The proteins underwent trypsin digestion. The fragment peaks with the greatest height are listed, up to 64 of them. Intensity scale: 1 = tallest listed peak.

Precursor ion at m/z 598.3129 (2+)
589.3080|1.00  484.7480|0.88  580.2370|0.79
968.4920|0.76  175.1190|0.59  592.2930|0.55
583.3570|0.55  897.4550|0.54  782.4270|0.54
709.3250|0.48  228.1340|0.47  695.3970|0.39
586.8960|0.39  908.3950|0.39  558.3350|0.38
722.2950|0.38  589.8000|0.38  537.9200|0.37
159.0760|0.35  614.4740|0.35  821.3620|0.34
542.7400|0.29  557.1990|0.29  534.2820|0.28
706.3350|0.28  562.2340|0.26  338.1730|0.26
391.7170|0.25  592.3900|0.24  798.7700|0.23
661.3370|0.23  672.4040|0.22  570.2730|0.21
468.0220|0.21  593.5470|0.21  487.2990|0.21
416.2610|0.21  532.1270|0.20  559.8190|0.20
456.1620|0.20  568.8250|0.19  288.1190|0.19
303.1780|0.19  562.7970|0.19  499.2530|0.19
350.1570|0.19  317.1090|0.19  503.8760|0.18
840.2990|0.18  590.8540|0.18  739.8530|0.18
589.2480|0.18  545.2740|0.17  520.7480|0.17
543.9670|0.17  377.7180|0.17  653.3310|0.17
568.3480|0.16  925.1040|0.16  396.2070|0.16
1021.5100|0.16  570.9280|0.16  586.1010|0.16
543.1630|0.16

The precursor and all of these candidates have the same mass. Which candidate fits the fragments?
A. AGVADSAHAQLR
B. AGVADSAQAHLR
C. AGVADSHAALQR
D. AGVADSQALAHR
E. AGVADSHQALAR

Answer: C, AGVADSHAALQR. b and y ions matched in the spectrum: 14 for A, 11 for B, 16 for C, 11 for D and 12 for E.

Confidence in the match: firm
Ions assigned:
175.1190 → y1 +R
303.1780 → y2 +Q
416.2610 → y3 +L
487.2990 → y4 +A
558.3350 → y5 +A
695.3970 → y6 +H
782.4270 → y7 +S
391.7170 → y7 2+
897.4550 → y8 +D
968.4920 → y9 +A
484.7480 → y9 2+
534.2820 → y10 2+ +V
562.7970 → y11 2+ +G
228.1340 → b3 +AGV
709.3250 → b8
1021.5100 → b11 +ALQ
589.3080 → precursor-H2O 2+
589.8000 → precursor-NH3 2+